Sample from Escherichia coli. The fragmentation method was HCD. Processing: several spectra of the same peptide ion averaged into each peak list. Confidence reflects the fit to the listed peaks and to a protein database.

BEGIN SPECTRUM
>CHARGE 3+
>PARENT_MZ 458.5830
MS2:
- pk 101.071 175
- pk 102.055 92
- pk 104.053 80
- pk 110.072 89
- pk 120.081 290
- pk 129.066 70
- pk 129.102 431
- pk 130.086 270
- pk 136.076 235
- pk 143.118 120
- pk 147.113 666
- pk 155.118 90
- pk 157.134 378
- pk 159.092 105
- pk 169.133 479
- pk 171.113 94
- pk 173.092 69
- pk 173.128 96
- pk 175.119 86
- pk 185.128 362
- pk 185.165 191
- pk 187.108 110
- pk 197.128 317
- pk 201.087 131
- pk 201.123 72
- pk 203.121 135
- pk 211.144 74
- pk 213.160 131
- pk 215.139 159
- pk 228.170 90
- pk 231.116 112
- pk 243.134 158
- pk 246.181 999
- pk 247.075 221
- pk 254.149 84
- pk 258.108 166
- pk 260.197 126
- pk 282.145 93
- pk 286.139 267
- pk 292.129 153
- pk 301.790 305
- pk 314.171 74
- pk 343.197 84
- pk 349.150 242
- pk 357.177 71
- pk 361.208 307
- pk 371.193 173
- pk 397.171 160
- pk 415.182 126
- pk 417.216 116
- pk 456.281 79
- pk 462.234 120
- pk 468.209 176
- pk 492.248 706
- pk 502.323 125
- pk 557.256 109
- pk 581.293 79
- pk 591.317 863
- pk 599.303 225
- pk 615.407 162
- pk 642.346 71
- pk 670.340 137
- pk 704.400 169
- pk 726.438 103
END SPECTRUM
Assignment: LAEGLDALVMDVK, 0.99
Modified residues: none; Backbone bonds with an ion: 10 of 12; Protein match: Thymidine phosphorylase (deoA, P07650); Organism: Escherichia coli
Peak labels:
147.113	y1 +K
246.181	y2 +V
361.208	y3 +D
492.248	y4 +M
591.317	y5 +V
704.400	y6 +L
185.128	b2 +LA
314.171	b3 +E
371.193	b4 +G
599.303	b6 +LD
670.340	b7 +A
129.102	y1-H2O
130.086	y1-NH3
228.170	y2-H2O
343.197	y3-H2O
581.293	b6-H2O
157.134	a2
642.346	a7
143.118	int GL-CO
171.113	int GL
173.092	int AE-CO
185.165	int LV-CO
201.087	int AE
203.121	int VM-CO
213.160	int LV
231.116	int VM
247.075	int MD
258.108	int AEG
286.139	int GLD
357.177	int GLDA
415.182	int EGLD
102.055	imm E
104.053	imm M